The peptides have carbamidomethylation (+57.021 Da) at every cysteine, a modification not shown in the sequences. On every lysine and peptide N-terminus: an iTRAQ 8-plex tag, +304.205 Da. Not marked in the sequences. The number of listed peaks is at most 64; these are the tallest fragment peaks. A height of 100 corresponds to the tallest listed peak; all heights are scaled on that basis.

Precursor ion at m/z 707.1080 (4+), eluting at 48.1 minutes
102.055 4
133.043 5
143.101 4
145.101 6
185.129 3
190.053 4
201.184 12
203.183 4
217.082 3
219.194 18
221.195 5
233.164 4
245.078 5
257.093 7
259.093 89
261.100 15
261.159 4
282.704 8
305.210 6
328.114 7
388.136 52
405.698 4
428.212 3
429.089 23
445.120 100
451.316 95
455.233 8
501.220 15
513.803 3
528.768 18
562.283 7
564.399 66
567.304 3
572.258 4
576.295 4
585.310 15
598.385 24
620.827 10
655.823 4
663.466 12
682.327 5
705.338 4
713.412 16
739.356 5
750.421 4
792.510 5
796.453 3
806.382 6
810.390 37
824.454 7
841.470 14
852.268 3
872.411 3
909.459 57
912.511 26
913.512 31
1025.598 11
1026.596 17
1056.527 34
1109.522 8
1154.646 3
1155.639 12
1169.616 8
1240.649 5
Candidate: FDDGAVFLAACSSGDTDEVLK (99%)
Mods: only the fixed ones
Molecular formula: C109[13C]14H193N29[15N]2O42S
Theoretical neutral mass: 2824.4050 Da
Mass error: -0.8 ppm
Matched intensity: 35%
Neutral mass: 2824.403 Da
Order taken from the database: F1-D2, A10-D17
Annotation:
102.055 4 Imm-E
133.043 5 Imm-C(cam)
143.101 4 ?
145.101 6 ?
185.129 3 ?
190.053 4 ?
201.184 12 ?
203.183 4 ?
217.082 3 ?
219.194 18 ?
221.195 5 ?
233.164 4 ?
245.078 5 ?
257.093 7 ?
259.093 89 ?
261.100 15 ?
261.159 4 ?
282.704 8 y2^2+
305.210 6 whole tag
328.114 7 ?
388.136 52 ?
405.698 4 ?
428.212 3 ?
429.089 23 ?
445.120 100 ?
451.316 95 y1
455.233 8 ?
501.220 15 ?
513.803 3 ?
528.768 18 ?
562.283 7 ?
564.399 66 y2
567.304 3 b2
572.258 4 ?
576.295 4 ?
585.310 15 ?
598.385 24 ?
620.827 10 ?
655.823 4 ?
663.466 12 y3
682.327 5 b3
705.338 4 ?
713.412 16 ?
739.356 5 b4
750.421 4 ?
792.510 5 y4
796.453 3 ?
806.382 6 ?
810.390 37 b5
824.454 7 ?
841.470 14 ?
852.268 3 ?
872.411 3 ?
909.459 57 b6
912.511 26 ?
913.512 31 ?
1025.598 11 ?
1026.596 17 ?
1056.527 34 b7
1109.522 8 ?
1154.646 3 ?
1155.639 12 ?
1169.616 8 b8
1240.649 5 b9

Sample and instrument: Sample origin: Rattus rattus. Conditions of this sample: material: INS-1E insulinoma cells; strain: INS-1E. Digested with trypsin. How were the spectra acquired? On LTQ Orbitrap Velos, using HCD.